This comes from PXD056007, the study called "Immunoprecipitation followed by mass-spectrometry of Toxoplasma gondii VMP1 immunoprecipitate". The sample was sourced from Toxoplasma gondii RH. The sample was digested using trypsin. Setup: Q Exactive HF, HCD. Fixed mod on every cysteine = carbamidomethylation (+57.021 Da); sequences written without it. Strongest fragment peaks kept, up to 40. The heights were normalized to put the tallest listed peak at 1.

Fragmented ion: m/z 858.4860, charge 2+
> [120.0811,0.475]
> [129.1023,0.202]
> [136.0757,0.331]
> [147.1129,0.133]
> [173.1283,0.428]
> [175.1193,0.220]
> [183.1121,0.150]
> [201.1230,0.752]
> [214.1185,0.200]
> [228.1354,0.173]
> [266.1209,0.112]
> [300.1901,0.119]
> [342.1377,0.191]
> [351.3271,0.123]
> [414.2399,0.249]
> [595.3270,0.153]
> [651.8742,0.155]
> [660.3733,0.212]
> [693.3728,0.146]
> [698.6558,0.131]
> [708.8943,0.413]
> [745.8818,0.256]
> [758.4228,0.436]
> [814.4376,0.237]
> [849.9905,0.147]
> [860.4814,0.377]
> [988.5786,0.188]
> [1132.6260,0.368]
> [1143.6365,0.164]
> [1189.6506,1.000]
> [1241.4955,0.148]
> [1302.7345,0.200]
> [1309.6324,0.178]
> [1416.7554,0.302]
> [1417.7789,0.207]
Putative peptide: SLVNLGGSKSISIS[Formyl]VAR
Confidence: moderate, 65%
Also possible: SLVNLGGSKSIS[Formyl]ISVAR, very weak, 20%; none of these, very weak, 15%
The fragments leave the site open.
Protein: Keratin, type II cytoskeletal 1 (KRT1, P04264) | Protein positions: 66-82 | Protein's organism: Homo sapiens | Precursor neutral mass: 1714.957 Da
Fragment annotation for the first candidate:
ion	m/z
y1	175.1193
y6	660.3733
y8	860.4814
y9	988.5786
y11	1132.6260
y12	1189.6506
y12++	595.3270
y13	1302.7345
y13++	651.8742
y14	1416.7554
y14++	708.8943
y15++	758.4228
b2	201.1230
b3	300.1901
b4	414.2399
b12	1143.6365
b2-H2O	183.1121
a2	173.1283
int. VN	214.1185
int. NL	228.1354